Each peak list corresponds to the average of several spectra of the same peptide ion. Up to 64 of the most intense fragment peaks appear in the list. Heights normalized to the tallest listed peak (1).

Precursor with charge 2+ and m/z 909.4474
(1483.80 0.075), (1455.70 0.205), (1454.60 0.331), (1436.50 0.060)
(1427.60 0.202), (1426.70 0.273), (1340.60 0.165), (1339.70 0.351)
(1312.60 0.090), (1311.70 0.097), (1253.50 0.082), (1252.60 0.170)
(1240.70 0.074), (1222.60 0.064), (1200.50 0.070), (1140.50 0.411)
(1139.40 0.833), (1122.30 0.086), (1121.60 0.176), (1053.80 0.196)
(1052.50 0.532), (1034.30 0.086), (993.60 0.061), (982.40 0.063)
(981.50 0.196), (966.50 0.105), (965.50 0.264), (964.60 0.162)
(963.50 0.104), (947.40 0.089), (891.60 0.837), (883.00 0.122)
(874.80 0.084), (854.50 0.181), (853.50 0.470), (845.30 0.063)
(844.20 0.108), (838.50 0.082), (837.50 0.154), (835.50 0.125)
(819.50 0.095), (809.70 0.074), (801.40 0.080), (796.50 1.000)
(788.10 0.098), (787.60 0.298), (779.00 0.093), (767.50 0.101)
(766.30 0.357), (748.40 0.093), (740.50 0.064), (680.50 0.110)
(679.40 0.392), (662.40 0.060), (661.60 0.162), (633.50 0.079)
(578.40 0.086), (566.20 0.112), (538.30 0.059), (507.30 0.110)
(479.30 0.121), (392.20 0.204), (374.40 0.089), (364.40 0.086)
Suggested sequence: LLHDSLSAQSSTADGTSK - 0.99
Chemical formula: C74H124N22O31; Monoisotopic mass: 1816.8803 Da; Protein match: L-type lectin-like domain-containing protein C4F6.05c (SPBC4F6.05c, O42707); Position in protein: 315-332; Organism: Schizosaccharomyces pombe
Matched peaks:
(1483.80 0.075) <b15>, (1455.70 0.205) <y15 13C>, (1454.60 0.331) <y15>, (1436.50 0.060) <y15-H2O>
(1427.60 0.202) <b14 13C>, (1426.70 0.273) <b14>, (1340.60 0.165) <y14 13C>, (1339.70 0.351) <y14>
(1312.60 0.090) <b13 13C>, (1311.70 0.097) <b13>, (1253.50 0.082) <y13 13C>, (1252.60 0.170) <y13>
(1240.70 0.074) <b12>, (1222.60 0.064) <b12-H2O>, (1200.50 0.070) <unknown>, (1140.50 0.411) <y12 13C>
(1139.40 0.833) <y12>, (1122.30 0.086) <unknown>, (1121.60 0.176) <b11-H2O or y12-H2O>, (1053.80 0.196) <unknown>
(1052.50 0.532) <y11>, (1034.30 0.086) <unknown>, (993.60 0.061) <unknown>, (982.40 0.063) <y10 13C>
(981.50 0.196) <y10>, (966.50 0.105) <b9 13C>, (965.50 0.264) <b9>, (964.60 0.162) <unknown>
(963.50 0.104) <y10-H2O>, (947.40 0.089) <b9-H2O>, (891.60 0.837) <unknown>, (883.00 0.122) <unknown>
(874.80 0.084) <unknown>, (854.50 0.181) <y9 13C>, (853.50 0.470) <y9>, (845.30 0.063) <unknown>
(844.20 0.108) <unknown>, (838.50 0.082) <b8 13C>, (837.50 0.154) <b8>, (835.50 0.125) <unknown>
(819.50 0.095) <b8-H2O>, (809.70 0.074) <a8>, (801.40 0.080) <unknown>, (796.50 1.000) <y16++>
(788.10 0.098) <unknown>, (787.60 0.298) <unknown>, (779.00 0.093) <unknown>, (767.50 0.101) <unknown>
(766.30 0.357) <y8 or b7>, (748.40 0.093) <b7-H2O or y8-H2O>, (740.50 0.064) <unknown>, (680.50 0.110) <unknown>
(679.40 0.392) <y7 or b6>, (662.40 0.060) <unknown>, (661.60 0.162) <unknown>, (633.50 0.079) <unknown>
(578.40 0.086) <y6>, (566.20 0.112) <b5>, (538.30 0.059) <a5>, (507.30 0.110) <y5>
(479.30 0.121) <b4>, (392.20 0.204) <y4>, (374.40 0.089) <unknown>, (364.40 0.086) <b3>

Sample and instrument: Sample source (organism): Schizosaccharomyces pombe. Peptides were fragmented with CID. Fragments were measured at unit resolution, so match them within 0.5 m/z.